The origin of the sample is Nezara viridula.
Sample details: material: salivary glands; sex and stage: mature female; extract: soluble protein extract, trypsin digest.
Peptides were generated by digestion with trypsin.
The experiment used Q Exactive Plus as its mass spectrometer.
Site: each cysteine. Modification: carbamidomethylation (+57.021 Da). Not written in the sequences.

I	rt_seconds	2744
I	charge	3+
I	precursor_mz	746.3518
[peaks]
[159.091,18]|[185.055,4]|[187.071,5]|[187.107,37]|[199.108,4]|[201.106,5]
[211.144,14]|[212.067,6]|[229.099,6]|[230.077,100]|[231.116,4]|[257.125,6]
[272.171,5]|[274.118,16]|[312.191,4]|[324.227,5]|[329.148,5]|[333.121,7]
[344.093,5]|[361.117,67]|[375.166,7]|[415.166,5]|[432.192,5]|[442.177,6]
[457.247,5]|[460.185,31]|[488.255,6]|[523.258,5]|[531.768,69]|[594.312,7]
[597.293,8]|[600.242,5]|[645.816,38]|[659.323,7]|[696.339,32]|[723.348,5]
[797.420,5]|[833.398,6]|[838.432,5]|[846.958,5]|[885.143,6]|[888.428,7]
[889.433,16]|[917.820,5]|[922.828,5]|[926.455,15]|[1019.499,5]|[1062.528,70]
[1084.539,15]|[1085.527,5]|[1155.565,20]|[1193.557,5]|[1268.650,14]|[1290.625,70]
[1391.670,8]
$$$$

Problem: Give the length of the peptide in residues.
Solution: 19 residues in total.

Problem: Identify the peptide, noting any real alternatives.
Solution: {"DNMVISWTPMPEIEHNAPR": "99%"}

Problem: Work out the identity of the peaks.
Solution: [(159.091, "imm(W)"), (199.108, "internal-TP"), (201.106, "internal-PM-CO"), (212.067, "b2-H2O"), (229.099, "internal-PM"), (230.077, "b2"), (231.116, "internal-MV"), (272.171, "y2"), (274.118, "internal-SW"), (333.121, "a3"), (344.093, "b3-NH3"), (361.117, "b3"), (375.166, "internal-SWT"), (432.192, "a4"), (442.177, "b4-H2O"), (457.247, "y4"), (460.185, "b4"), (523.258, "y9-NH3++"), (531.768, "y9++"), (594.312, "y5"), (597.293, "y10++"), (645.816, "y11++"), (696.339, "y12++"), (723.348, "y6"), (889.433, "y15++"), (1062.528, "y9"), (1290.625, "y11"), (1391.670, "y12")]